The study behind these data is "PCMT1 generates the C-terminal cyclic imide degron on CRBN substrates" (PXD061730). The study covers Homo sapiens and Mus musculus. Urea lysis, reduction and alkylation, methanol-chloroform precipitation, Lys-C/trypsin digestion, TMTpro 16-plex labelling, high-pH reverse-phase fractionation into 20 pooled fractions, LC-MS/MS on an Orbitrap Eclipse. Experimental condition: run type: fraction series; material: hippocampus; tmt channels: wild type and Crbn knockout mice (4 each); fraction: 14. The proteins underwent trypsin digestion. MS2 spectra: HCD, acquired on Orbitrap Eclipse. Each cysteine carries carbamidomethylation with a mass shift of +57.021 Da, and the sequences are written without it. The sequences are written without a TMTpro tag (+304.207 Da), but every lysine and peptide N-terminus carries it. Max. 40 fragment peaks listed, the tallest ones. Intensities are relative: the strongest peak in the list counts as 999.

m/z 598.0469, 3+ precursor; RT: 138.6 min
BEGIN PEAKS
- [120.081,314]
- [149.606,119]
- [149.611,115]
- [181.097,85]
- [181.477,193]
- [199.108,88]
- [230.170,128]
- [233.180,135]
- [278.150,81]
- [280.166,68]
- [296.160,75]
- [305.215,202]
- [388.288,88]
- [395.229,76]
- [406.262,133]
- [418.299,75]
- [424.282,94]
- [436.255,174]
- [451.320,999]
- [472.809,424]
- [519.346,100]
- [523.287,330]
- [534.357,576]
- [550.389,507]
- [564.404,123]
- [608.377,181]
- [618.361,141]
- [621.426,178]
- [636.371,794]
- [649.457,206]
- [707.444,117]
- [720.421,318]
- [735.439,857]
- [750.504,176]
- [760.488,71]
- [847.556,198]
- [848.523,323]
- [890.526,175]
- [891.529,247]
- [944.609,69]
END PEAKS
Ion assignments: 181.097 is internal PT-H2O; 199.108 is internal PT; 278.150 is internal PPT-H2O; 296.160 is internal PPT; 305.215 is tag ion; 395.229 is internal PPTV; 424.282 is y5^2+; 436.255 is b1; 451.320 is y1; 472.809 is y6^2+; 523.287 is b2; 550.389 is y2; 608.377 is a3; 618.361 is b3-H2O; 636.371 is b3; 649.457 is y3; 707.444 is a4; 735.439 is b4; 750.504 is y4; 847.556 is y5; 848.523 is b5; 944.609 is y6
Peptide: MSLVLPPTVVK, secure, 99%
Modified residues: only the fixed ones | Molecular formula: C71[13C]14H148N14[15N]4O20S | Precursor error: -0.0 ppm | Backbone bonds with an ion: 10 of 10 | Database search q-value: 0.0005 | Stretches of unproven order: none